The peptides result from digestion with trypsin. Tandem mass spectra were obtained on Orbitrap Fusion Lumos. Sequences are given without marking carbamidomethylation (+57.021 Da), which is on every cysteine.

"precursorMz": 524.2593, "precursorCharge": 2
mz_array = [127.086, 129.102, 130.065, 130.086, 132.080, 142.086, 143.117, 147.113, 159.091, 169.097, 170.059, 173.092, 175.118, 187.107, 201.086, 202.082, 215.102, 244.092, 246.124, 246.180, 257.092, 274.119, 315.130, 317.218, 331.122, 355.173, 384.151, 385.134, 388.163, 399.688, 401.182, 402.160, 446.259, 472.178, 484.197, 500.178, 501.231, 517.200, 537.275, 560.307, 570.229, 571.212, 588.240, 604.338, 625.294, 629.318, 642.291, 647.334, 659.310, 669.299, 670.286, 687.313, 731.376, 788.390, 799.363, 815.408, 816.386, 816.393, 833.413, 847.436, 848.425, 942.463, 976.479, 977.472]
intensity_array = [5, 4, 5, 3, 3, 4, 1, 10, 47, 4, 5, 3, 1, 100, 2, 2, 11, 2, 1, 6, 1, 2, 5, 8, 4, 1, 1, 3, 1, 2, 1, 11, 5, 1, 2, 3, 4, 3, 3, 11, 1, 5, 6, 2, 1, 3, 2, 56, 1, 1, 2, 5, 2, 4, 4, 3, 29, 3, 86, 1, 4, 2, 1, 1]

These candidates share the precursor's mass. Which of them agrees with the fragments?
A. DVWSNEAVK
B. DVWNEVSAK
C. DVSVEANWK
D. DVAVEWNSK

DVWSNEAVK, option A.

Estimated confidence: 0.99
Matched peaks: y1-H2O (129.10) | y1-NH3 (130.09) | y1 (147.11) | W immonium (159.09) | int. EA-CO (173.09) | a2 (187.11) | int. EA (201.09) | int. SN (202.08) | b2 (215.10) | int. NE (244.09) | int. WS-CO (246.12) | y2 (246.18) | int. WS (274.12) | int. NEA (315.13) | y3 (317.22) | int. SNE (331.12) | int. WSN (388.16) | b3 (401.18) | int. SNEA (402.16) | y4 (446.26) | int. WSNE (517.20) | y5 (560.31) | y6-H2O (629.32) | y6 (647.33) | y7-H2O (815.41) | y7-NH3 (816.39) | y7 (833.41)